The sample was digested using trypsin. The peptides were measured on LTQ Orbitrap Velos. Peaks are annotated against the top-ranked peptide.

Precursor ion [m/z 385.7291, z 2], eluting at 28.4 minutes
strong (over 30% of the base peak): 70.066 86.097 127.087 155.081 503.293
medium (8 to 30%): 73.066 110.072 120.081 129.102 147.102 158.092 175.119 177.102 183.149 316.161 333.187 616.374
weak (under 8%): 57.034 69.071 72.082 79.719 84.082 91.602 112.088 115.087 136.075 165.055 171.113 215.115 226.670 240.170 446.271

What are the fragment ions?
175.12 y1 | 333.19 y3 | 446.27 y4 | 503.29 y5 | 616.37 y6 | 155.08 b2 | 158.09 y1-NH3 | 215.12 y2-NH3 | 316.16 y3-NH3 | 127.09 a2 | 240.17 a3 | 171.11 IG internal | 70.07 imm P | 86.10 imm L/I | 112.09 imm R-NH3

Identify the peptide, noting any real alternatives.
GPIGLTGR
Match confidence: very strong, 99%

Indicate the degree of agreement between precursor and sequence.
Calculated m/z 385.7296 implies an error of -1.3 ppm.

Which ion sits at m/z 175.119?
Identity of m/z 175.119: y1 - the last residue (R), charge 1+.

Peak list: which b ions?
b2.

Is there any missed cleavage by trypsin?
No missed sites.